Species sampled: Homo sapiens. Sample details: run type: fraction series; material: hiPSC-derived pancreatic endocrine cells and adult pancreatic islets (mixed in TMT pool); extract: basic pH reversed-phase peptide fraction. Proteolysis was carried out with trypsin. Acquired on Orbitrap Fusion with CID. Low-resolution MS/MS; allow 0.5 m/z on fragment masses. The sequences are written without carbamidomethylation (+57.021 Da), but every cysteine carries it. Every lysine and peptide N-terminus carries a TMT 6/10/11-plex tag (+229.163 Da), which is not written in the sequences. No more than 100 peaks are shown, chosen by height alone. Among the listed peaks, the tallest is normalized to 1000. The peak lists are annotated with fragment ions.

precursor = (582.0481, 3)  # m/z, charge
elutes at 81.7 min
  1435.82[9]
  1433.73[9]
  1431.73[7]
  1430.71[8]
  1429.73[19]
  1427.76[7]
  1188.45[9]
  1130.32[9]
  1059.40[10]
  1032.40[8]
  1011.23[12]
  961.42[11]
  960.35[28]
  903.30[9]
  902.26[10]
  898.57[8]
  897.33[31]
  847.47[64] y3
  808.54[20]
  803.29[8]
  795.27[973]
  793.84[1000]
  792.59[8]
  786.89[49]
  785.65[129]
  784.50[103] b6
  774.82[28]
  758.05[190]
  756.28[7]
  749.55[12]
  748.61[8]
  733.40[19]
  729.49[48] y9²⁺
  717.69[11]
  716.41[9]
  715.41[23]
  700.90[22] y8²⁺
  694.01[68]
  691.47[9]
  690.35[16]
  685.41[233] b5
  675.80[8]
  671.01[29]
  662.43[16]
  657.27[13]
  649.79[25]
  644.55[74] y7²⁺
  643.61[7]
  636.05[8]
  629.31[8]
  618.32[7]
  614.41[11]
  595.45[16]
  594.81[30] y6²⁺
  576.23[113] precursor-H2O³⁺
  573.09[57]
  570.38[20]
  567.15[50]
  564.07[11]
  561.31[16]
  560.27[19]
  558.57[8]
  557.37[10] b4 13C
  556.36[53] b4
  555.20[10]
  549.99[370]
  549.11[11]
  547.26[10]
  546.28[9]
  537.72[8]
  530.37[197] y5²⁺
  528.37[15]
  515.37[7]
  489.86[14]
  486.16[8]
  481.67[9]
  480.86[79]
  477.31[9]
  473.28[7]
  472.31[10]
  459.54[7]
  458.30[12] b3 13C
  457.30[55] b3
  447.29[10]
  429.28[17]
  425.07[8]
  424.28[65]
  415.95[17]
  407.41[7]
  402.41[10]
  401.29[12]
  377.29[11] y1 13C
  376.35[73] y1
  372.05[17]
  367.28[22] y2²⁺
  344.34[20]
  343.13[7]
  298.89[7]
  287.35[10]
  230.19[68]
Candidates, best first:
1) GGLVEVINKK - near certain
Modifications: only the fixed ones
Theoretical neutral mass: 1743.1227 Da
Precursor error: -0.1 ppm
Explained intensity: 22%
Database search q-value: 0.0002
From protein: AT-rich interactive domain-containing protein 3A (ARID3A, Q99856)
Protein positions: 283-292
Species: Homo sapiens
Neutral mass: 1743.122 Da